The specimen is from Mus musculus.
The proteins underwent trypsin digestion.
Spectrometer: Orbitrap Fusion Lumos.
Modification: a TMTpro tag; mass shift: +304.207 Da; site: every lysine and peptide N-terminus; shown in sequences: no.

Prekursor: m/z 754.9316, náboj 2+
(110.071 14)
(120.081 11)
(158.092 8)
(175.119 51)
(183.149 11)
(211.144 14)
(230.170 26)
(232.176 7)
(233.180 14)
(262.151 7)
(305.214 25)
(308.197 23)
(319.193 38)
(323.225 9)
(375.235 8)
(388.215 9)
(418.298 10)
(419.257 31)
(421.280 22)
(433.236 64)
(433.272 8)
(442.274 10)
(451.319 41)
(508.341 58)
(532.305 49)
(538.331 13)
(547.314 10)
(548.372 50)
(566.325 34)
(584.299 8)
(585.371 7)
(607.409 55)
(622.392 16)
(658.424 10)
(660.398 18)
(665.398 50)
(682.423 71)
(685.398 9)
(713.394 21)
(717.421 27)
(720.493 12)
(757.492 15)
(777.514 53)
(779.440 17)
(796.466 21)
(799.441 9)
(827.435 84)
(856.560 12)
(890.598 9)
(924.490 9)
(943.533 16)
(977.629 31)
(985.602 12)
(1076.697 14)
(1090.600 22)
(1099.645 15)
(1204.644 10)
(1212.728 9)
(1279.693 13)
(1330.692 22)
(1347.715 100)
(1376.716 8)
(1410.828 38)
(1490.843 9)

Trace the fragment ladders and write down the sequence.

Since the precursor at m/z 754.9316 has charge 2+, its neutral mass is 1507.849 Da.

y ladder (C-terminus first), start = water + proton (19.018):
y1 175.119: +156.101 = R
y2 262.151: +87.032 = S
y3 375.235: +113.084 = L/I
y5 585.371: +210.136 = a gap that fits L/I + P (order open)
y6 682.423: +97.052 = P
y7 796.466: +114.043 = N
y8 943.533: +147.067 = F
y9 1090.600: +147.067 = F
Last y -> MH+ (whole peptide): 418.26 = N with the terminal +304.21

b ladder, read from the N-terminal end, beginning with a proton (1.007):
b1 419.257: +418.250 = N with the terminal +304.21
b2 566.325: +147.068 = F
b3 713.394: +147.069 = F
b4 827.435: +114.041 = N
b5 924.490: +97.055 = P

Combined: NFFNP[210.136]LSR. These steps give only the mass of each gap. I and L are not distinguished.

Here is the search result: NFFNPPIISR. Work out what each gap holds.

210.136 Da is PI, whose residues add up to 210.137.
The whole peptide comes to 1507.847 Da, against 1507.849 measured.

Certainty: confident, 99%
Fragment matches: 120.081: imm F, 158.092: y1-NH3, 175.119: y1, 262.151: y2, 305.214: whole tag, 308.197: int(PPI), 375.235: y3, 419.257: b1, 421.280: int(PPII), 538.331: a2, 566.325: b2, 585.371: y5, 665.398: y6-NH3, 682.423: y6, 685.398: a3, 713.394: b3, 779.440: y7-NH3, 796.466: y7, 799.441: a4, 827.435: b4, 924.490: b5, 943.533: y8, 1090.600: y9